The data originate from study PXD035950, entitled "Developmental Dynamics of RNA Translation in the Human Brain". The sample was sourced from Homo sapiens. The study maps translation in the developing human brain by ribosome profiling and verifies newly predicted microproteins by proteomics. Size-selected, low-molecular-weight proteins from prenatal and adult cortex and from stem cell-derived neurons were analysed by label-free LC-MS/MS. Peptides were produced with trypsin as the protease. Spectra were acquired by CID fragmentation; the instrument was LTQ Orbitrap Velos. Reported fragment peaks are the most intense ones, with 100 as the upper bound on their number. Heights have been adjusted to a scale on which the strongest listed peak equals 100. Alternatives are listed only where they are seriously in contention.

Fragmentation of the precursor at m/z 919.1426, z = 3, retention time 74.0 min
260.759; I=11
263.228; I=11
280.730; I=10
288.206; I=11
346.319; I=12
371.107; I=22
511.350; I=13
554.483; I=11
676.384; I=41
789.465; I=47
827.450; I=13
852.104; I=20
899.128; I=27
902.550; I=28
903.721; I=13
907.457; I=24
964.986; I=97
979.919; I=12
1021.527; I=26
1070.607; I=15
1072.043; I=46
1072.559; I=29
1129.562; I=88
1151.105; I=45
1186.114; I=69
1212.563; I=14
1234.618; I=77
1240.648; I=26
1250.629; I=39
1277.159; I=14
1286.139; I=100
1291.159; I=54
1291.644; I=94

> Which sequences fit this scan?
{"AIAELDTLSEESYKDSTLIM[Oxidation]QLLR": "very high"}

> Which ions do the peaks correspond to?
288.206 is y2, 676.384 is y5, 789.465 is y6, 902.550 is y7, 964.986 is y16 2+, 1021.527 is y17 2+, 1072.043 is y18 2+, 1129.562 is y19 2+, 1186.114 is y20 2+, 1250.629 is y21 2+, 1286.139 is y22 2+, 827.450 is b8, 1234.618 is b22 2+, 1291.159 is b23 2+, 1277.159 is y22-H2O 2+

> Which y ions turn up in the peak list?
y2, y5, y6, y7, y16, y17, y18, y19, y20, y21 and y22.

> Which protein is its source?
14-3-3 protein epsilon (YWHAE, P62258), residues 202 to 225 (shared; other genes: 1).